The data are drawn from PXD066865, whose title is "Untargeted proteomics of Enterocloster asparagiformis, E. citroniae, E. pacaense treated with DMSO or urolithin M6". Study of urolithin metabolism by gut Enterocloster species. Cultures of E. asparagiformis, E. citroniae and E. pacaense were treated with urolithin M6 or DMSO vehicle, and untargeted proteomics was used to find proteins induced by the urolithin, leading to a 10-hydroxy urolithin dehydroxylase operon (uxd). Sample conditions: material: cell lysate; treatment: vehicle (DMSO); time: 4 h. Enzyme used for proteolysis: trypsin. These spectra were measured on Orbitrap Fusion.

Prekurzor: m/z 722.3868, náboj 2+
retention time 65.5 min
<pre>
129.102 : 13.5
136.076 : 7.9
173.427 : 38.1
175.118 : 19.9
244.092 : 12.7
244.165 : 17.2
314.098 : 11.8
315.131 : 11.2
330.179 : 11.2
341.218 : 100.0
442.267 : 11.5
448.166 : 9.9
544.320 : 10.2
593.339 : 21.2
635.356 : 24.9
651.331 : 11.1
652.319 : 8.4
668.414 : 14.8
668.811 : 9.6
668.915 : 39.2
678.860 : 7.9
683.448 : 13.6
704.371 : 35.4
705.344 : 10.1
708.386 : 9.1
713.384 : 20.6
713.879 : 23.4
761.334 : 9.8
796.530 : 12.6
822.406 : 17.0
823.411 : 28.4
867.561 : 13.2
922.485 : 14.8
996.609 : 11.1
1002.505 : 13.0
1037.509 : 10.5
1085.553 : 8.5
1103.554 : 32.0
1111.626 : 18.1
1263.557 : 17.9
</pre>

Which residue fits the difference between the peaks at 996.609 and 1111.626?
Gap 115.017: aspartate (D), residue mass 115.027.

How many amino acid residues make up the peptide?
14 residues long.

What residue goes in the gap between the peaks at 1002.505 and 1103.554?
Peak-to-peak difference 101.049; matches threonine (T), residue mass 101.048.

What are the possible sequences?
SSSADEALKLTPPK, 0.99

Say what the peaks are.
129.102 y1-H2O; 244.092 b3-H2O; 244.165 y2; 315.131 b4-H2O; 341.218 y3; 442.267 y4; 448.166 b5; 635.356 y12++; 678.860 y13++; 683.448 y6; 713.384 p-H2O++; 713.879 p-NH3++; 761.334 b8; 796.530 y7; 867.561 y8; 996.609 y9; 1002.505 b10; 1085.553 b11-H2O; 1103.554 b11; 1111.626 y10

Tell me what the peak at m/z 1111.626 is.
At m/z 1111.626: y10, corresponding to the last 10 residues (DEALKLTPPK), charge 1+.

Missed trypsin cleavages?
No cut occurred after K9, so the count is 1.

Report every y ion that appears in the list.
y2, y3, y4, y6, y7, y8, y9, y10, y12 and y13.